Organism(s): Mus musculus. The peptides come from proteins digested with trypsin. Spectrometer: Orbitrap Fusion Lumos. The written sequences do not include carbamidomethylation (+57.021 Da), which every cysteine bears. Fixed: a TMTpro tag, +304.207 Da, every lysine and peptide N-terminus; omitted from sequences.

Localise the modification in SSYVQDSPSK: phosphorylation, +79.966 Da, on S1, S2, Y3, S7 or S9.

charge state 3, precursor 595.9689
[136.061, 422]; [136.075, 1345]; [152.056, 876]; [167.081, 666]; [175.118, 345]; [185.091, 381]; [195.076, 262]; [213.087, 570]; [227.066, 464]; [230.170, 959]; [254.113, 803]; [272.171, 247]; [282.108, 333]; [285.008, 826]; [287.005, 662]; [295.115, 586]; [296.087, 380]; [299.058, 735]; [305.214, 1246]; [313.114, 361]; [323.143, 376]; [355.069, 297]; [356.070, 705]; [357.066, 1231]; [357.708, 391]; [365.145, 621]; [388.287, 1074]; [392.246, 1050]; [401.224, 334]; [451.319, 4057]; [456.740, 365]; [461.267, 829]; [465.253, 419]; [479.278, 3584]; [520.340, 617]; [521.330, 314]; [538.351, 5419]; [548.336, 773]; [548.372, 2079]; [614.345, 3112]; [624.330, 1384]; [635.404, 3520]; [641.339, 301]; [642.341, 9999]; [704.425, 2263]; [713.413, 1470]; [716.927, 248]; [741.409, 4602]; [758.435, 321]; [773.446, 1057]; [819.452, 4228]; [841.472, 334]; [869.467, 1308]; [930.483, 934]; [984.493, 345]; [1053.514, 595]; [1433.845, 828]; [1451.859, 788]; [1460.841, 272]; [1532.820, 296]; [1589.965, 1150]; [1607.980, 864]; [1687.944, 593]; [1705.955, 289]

The peptide is SSYVQDS[Phospho]PSK; the site is S7. Take y2 at 538.351 and y3 at 635.404: this evidence fits S7 and not S9. Placement on S7 fits b3 at 642.341, b4 at 741.409 and b5 at 869.467; placement on Y3 does not. Ion evidence (b2 at 479.278, b3 at 642.341 and b4 at 741.409) fits S7, not S2.

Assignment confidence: confident, 99%
Identified fragments: y1 451.319, y2 538.351, y3 635.404, b1 392.246, b2 479.278, b3 642.341, b4 741.409, b5 869.467, b6 984.493, y2-H2O 520.340, y4-H3PO4 704.425, y5-H3PO4 819.452, b2-H2O 461.267, b3-H2O 624.330, b7-H3PO4 1053.514, a3 614.345, a4 713.413, a5 841.472, int PS-H2O 167.081, int PS 185.091, Imm-Y 136.075, tag ion 305.214